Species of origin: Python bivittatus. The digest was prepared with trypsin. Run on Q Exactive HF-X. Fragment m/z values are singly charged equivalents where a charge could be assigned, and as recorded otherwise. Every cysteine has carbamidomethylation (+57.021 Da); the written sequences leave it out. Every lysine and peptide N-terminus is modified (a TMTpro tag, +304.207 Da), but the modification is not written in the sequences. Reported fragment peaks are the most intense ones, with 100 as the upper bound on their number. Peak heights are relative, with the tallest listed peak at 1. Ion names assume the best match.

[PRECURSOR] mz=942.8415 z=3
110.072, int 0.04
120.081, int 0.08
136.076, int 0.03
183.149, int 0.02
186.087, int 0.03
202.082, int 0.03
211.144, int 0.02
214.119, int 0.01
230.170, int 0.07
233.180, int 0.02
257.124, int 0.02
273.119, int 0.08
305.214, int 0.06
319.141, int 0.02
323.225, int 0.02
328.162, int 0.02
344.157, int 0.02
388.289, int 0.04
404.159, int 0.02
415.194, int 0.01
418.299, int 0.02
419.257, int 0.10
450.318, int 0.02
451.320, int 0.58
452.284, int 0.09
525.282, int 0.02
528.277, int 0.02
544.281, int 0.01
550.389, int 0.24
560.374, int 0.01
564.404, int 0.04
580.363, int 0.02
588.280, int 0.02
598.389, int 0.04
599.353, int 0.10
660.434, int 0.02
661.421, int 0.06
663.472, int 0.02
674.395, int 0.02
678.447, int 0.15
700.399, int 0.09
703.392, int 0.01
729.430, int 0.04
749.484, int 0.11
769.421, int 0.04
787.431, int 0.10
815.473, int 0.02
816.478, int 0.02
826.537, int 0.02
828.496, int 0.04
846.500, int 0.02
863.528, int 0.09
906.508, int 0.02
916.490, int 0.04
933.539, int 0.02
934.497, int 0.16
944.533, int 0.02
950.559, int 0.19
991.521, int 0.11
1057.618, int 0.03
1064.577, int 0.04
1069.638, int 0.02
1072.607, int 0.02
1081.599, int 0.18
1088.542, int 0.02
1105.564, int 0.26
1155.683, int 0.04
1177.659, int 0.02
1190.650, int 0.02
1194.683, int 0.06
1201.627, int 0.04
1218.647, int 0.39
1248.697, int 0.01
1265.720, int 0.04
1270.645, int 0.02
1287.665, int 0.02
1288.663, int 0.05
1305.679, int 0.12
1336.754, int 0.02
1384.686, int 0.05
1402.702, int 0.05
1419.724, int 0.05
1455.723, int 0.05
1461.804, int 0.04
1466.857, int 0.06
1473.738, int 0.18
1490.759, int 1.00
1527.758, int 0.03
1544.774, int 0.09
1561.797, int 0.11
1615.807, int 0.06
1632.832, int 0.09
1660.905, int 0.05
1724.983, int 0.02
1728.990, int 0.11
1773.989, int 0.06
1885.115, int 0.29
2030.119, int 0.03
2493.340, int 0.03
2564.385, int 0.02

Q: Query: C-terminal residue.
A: Lysine, symbol K.

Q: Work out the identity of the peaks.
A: 120.081 [F immonium], 186.087 [int. NA], 202.082 [int. SN], 214.119 [int. AAA], 257.124 [int. NAA], 273.119 [int. SNA], 305.214 [intact tag], 319.141 [int. FGN], 328.162 [int. NAAA], 344.157 [int. SNAA], 404.159 [int. MSNA], 451.320 [y1], 452.284 [b1], 550.389 [y2], 599.353 [b2], 660.434 [y3-18], 661.421 [y3-17], 678.447 [y3], 700.399 [b3], 749.484 [y4], 769.421 [b4-18], 787.431 [b4], 846.500 [y5-17], 863.528 [y5], 906.508 [a5], 916.490 [b5-18], 933.539 [y6-17], 934.497 [b5], 950.559 [y6], 991.521 [b6], 1064.577 [y7-17], 1081.599 [y7], 1088.542 [b7-17], 1105.564 [b7], 1177.659 [y8-17], 1190.650 [a8], 1194.683 [y8], 1201.627 [b8-17], 1218.647 [b8], 1248.697 [y9-17], 1265.720 [y9], 1287.665 [b9-18], 1288.663 [b9-17], 1305.679 [b9], 1336.754 [y10], 1402.702 [b10-17], 1419.724 [b10], 1473.738 [b11-17], 1490.759 [b11], 1544.774 [b12-17], 1561.797 [b12], 1615.807 [b13-17], 1632.832 [b13]

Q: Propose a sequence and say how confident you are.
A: FFTSFGNLSNAAAIMSNAQVK, confident, 99%